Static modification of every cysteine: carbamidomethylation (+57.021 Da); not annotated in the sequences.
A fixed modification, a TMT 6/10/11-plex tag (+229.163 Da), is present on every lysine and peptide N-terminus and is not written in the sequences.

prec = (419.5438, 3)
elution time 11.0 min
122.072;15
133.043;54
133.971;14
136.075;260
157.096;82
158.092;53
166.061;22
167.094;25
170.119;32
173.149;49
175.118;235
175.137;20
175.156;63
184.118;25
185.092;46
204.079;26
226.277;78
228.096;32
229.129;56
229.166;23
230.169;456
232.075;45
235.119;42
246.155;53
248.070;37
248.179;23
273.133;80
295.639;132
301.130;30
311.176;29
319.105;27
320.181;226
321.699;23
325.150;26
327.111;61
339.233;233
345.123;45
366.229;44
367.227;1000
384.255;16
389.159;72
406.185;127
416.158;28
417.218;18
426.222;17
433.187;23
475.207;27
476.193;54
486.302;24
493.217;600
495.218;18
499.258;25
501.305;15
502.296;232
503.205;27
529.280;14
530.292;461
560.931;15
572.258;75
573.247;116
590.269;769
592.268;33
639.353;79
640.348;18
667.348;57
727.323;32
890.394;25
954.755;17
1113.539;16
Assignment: HYHPSCAR
Match confidence: 99%
Other possibilities: none
Calculated mass: 1255.6083 Da; Explained intensity: 85%; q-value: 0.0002; Organism: Homo sapiens
Assignments:
175.118,y1+
246.155,y2+
406.185,y3+
493.217,y4+
590.269,y5+
295.639,y5++
727.323,y6+
890.394,y7+
367.227,b1+
184.118,b1++
530.292,b2+
667.348,b3+
426.222,b5++
158.092,y1-NH3+
229.129,y2-NH3+
389.159,y3-NH3+
475.207,y4-H2O+
476.193,y4-NH3+
572.258,y5-H2O+
573.247,y5-NH3+
417.218,b5-H2O++
339.233,a1+
502.296,a2+
639.353,a3+
157.096,internal-PS-CO
185.092,internal-PS
204.079,internal-CA-CO
232.075,internal-CA
235.119,internal-HP
248.070,internal-SC
273.133,internal-YH-CO
301.130,internal-YH
319.105,internal-SCA
327.111,internal-PSC-H2O
345.123,internal-PSC
416.158,internal-PSCA
133.043,Imm-C(cam)
136.075,Imm-Y
230.169,whole tag

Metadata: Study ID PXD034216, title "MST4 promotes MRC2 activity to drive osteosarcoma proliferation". The origin of the sample is Homo sapiens. Sample conditions: strain: SaOS-2; material: osteosarcoma cells; tmt mix: MST4 overexpression and empty vector control, three replicates each. Proteins were subjected to digestion with trypsin. The fragmentation method was HCD, and the measurements were made on Orbitrap Fusion.